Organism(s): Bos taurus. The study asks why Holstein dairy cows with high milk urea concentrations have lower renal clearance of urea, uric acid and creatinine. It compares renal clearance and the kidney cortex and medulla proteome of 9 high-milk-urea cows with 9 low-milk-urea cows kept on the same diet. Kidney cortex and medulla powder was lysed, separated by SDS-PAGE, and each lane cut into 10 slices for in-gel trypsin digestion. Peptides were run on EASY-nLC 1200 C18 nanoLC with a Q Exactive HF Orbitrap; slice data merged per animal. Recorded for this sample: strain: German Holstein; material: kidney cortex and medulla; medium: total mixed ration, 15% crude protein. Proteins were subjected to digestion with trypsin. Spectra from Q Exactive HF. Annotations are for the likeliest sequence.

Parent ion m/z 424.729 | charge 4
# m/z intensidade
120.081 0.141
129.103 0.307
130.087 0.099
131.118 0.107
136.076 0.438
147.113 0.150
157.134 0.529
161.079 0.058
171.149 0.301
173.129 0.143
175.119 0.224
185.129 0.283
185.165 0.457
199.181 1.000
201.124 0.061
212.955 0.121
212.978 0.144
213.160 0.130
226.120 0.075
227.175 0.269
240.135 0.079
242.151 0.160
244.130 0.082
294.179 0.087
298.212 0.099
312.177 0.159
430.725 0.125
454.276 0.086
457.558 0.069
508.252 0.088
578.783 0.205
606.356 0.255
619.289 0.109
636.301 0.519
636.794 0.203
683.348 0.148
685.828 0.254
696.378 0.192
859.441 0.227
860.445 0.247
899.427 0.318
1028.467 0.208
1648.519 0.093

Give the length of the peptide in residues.
It has 14 residues.

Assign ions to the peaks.
175.12 is y(1) +R; 312.18 is y(2) +H; 683.35 is y(5) +EEL; 899.43 is y(7) +TD; 1028.47 is y(8) +E; 578.78 is y(9)²⁺ +K; 636.30 is y(10)²⁺ +D; 685.83 is y(11)²⁺ +V; 457.56 is y(11)³⁺; 227.18 is b(2) +LL; 199.18 is a(2)

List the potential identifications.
{"LLVVDKETDEELHR": "99%"}

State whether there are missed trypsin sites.
1, after K6.

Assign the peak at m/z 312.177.
For m/z 312.177, the assignment is y(2): the last 2 residues (HR), charge 1+.